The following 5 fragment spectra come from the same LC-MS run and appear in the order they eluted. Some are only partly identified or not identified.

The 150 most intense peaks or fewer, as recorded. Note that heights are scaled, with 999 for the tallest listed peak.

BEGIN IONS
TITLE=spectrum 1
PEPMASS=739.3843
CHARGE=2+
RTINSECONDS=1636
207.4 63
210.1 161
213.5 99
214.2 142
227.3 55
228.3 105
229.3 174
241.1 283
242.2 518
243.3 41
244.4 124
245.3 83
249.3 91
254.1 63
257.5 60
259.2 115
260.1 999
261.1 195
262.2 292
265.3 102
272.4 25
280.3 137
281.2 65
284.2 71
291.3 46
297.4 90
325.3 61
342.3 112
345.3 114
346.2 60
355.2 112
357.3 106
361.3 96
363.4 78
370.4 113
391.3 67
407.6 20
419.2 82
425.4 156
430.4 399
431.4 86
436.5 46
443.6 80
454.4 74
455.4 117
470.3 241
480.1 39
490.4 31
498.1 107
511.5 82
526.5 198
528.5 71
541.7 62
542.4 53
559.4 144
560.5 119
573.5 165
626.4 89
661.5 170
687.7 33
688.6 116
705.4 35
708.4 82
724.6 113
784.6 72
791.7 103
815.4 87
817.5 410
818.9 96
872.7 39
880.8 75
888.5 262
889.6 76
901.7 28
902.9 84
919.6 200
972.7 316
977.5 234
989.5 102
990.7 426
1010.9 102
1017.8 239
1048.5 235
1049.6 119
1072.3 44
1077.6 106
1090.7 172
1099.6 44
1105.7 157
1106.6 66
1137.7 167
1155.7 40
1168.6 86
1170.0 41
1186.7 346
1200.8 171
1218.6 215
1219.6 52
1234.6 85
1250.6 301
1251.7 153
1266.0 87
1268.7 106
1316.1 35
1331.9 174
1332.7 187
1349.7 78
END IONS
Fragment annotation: 260.1 (y2) | 430.4 (y4) | 559.4 (y5) | 688.6 (y6) | 817.5 (y7) | 888.5 (y8) | 989.5 (y9) | 1250.6 (y11) | 1349.7 (y12) | 228.3 (b2) | 342.3 (b3) | 661.5 (b6) | 919.6 (b8) | 1048.5 (b9) | 1105.7 (b10) | 1218.6 (b11) | 1331.9 (b12) | 242.2 (y2-H2O) | 542.4 (y5-NH3) | 972.7 (y9-NH3) | 1332.7 (y12-NH3) | 325.3 (b3-NH3) | 573.5 (b5-NH3) | 431.4 (y4 13C) | 889.6 (y8 13C) | 1049.6 (b9 13C) | 1106.6 (b10 13C) | 1219.6 (b11 13C) | 1251.7 (y11 13C)
Suggested sequence: KVNM(ox)TAEEEGLLK
Confidence: 99%

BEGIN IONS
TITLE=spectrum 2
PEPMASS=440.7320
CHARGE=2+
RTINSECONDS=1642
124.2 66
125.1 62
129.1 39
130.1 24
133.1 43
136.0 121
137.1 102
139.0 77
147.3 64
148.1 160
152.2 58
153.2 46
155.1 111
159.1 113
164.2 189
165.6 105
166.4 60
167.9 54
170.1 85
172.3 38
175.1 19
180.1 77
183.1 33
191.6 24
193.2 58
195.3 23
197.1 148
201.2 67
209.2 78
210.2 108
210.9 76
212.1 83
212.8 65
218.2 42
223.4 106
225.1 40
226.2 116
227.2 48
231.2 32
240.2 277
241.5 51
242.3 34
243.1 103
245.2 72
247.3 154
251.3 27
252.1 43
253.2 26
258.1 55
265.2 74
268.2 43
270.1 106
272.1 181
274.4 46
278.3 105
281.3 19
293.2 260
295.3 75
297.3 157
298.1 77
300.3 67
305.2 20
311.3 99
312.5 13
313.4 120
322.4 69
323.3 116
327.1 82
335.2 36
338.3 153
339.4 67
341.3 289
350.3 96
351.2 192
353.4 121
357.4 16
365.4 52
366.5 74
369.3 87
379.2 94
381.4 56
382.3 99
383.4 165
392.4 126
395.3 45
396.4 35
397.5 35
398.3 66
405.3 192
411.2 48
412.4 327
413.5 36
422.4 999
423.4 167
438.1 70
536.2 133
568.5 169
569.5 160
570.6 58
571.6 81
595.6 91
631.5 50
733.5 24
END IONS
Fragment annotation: 148.1 (y1) | 311.3 (y2) | 412.4 (y3) | 270.1 (b2) | 341.3 (b3) | 733.5 (b6) | 293.2 (y2-H2O) | 323.3 (b3-H2O) | 313.4 (a3) | 136.0 (immonium Y) | 413.5 (y3 13C)
Suggested sequence: LRAQTYE
Confidence: 45%

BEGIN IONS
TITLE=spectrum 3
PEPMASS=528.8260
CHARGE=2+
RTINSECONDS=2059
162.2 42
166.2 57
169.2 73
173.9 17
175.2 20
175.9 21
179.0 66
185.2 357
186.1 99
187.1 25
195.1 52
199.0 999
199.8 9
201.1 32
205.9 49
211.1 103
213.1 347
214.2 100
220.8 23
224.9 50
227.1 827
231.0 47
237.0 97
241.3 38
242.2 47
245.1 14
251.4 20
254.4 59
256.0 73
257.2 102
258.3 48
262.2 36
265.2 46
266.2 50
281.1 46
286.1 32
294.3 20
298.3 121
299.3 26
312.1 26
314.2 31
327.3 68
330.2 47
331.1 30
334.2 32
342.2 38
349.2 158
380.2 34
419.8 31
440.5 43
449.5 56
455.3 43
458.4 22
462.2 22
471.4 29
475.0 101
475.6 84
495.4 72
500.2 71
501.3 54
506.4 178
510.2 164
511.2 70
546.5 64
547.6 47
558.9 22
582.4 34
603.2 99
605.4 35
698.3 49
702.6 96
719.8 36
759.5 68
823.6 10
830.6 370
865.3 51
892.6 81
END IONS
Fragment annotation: none
Suggested sequence: not identified

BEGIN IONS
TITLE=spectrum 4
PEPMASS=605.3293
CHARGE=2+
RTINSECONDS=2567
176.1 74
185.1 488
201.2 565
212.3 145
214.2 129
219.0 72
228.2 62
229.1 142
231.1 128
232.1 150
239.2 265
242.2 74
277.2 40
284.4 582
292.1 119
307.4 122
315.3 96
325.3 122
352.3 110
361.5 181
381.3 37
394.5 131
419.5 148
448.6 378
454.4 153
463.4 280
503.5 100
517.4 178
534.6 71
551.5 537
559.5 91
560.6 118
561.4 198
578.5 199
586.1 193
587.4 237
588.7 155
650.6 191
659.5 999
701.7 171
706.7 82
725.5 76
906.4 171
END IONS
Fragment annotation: 231.1 (y2) | 659.5 (y6) | 185.1 (b2) | 284.4 (b3) | 381.3 (b4) | 551.5 (b6) | 650.6 (b7)
Suggested sequence: AIVPGIVQNSPD
Confidence: 95%

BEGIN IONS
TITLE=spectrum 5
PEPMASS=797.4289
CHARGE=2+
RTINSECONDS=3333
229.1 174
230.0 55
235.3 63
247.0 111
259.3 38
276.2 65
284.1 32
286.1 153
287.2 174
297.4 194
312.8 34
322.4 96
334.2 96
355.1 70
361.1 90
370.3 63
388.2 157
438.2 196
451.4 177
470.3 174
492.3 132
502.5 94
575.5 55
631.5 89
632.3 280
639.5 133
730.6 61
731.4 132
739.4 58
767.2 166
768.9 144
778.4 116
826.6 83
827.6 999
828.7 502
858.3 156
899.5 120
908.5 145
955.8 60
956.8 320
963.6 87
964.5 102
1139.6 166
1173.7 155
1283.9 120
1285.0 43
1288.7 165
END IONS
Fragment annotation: 322.4 (y2) | 631.5 (y5) | 730.6 (y6) | 827.6 (y7) | 955.8 (y8) | 1283.9 (y12) | 639.5 (b6) | 963.6 (b9) | 1173.7 (b11) | 451.4 (b4-H2O) | 370.3 (a3) | 739.4 (a7) | 828.7 (y7 13C) | 1285.0 (y12 13C)
Suggested sequence: YM(ox)SAGLQPVPIVFR
Confidence: 99%

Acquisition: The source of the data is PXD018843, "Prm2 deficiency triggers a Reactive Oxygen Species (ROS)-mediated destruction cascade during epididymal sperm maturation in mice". The origin of the sample is Mus musculus. The study asks how loss of protamine 2 causes secondary sperm defects in mice. Epididymal sperm proteomes of Prm2-deficient, heterozygous and wild-type males were compared by label-free quantitative proteomics. Sperm lysed in RIPA with DTT; SDS-PAGE, lanes cut into 12 fractions, in-gel tryptic digestion; nanoAcquity LC on HSS-T3 C18 column coupled to LTQ Orbitrap Elite; label-free quantification. The digest was prepared with trypsin. Run on LTQ Orbitrap Elite, fragmented with CID. Fragment masses are of low resolution, good to about 0.5 m/z.